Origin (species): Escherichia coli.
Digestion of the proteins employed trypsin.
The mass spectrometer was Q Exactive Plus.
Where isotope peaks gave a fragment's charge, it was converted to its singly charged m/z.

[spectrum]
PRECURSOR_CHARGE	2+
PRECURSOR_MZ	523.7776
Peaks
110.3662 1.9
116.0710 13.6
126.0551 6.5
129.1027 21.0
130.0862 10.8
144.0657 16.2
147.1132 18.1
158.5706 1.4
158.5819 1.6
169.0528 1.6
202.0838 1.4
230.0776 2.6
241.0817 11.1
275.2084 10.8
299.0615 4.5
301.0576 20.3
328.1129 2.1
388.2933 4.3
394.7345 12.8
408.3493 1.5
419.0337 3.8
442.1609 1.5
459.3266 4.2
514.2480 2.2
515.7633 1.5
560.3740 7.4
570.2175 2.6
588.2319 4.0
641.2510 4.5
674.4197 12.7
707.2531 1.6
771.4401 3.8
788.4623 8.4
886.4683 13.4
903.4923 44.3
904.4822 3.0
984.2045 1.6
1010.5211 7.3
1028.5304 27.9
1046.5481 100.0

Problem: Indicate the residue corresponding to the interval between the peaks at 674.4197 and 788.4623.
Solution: The difference is 114.0426, which corresponds to asparagine (N), residue mass 114.0429.

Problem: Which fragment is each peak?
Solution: 147.1132 -> y1, 275.2084 -> y2, 388.2933 -> y3, 459.3266 -> y4, 560.3740 -> y5, 674.4197 -> y6, 788.4623 -> y7, 394.7345 -> y7++, 903.4923 -> y8, 144.0657 -> b1, 588.2319 -> b5, 129.1027 -> y1-H2O, 130.0862 -> y1-NH3, 771.4401 -> y7-NH3, 886.4683 -> y8-NH3, 241.0817 -> b2-H2O, 570.2175 -> b5-H2O, 641.2510 -> b6-H2O, 116.0710 -> a1, 1046.5481 -> prec, 202.0838 -> internal DN-CO, 230.0776 -> internal DN

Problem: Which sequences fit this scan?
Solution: [Acetyl]-TDNNTALKK (99%)

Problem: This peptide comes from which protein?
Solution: Ferric uptake regulation protein (fur, P0A9B1), residues 2 to 10.

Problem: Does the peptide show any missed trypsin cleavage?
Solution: 1 skipped, after K8.

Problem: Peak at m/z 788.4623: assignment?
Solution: Ion y7 is the peak at m/z 788.4623: the last 7 residues (NNTALKK), charge 1+.

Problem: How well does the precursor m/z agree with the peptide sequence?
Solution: Theoretical m/z = 523.7775, thus error = +0.2 ppm.